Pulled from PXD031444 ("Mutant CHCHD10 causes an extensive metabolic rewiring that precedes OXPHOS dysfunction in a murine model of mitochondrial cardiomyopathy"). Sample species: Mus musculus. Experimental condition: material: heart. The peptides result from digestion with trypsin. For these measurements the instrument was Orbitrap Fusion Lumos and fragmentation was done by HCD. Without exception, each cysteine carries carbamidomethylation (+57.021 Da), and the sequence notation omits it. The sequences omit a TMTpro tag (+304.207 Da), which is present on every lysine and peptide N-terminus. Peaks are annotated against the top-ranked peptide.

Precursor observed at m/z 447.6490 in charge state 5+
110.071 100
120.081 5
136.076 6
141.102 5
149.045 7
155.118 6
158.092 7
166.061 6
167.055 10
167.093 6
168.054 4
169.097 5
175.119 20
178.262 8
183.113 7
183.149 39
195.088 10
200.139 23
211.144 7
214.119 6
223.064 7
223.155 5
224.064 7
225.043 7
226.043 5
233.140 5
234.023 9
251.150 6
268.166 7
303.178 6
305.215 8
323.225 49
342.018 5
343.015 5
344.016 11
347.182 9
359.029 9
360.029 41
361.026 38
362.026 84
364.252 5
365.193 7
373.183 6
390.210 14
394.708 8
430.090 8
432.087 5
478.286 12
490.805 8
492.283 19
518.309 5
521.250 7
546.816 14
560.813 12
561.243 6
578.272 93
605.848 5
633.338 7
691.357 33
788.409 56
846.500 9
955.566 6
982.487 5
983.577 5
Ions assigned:
110.071	immonium H
158.092	y1-17
175.119	y1
268.166	internal PIG
303.178	y3
305.215	whole tag
365.193	internal NIH
373.183	y4-17
390.210	y4
394.708	y8^2
521.250	y5
561.243	y6-17
578.272	y6
691.357	y7
788.409	y8
982.487	y10
Matches: {"VNIHGGAVSLGHPIGMSGAR": "high, 90%"}
Modifications: only the fixed ones; Elemental formula: C90[13C]7H161N29[15N]2O27S; Matched intensity: 40%; Bonds covered: 8 of 19; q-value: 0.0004; Protein match: Acetyl-CoA acetyltransferase, mitochondrial (Acat1, Q8QZT1); Protein positions: 371-390; Measured neutral mass: 2233.209 Da; Order not fixed by the main ion series: V1-L10, G11-H12, G18-A19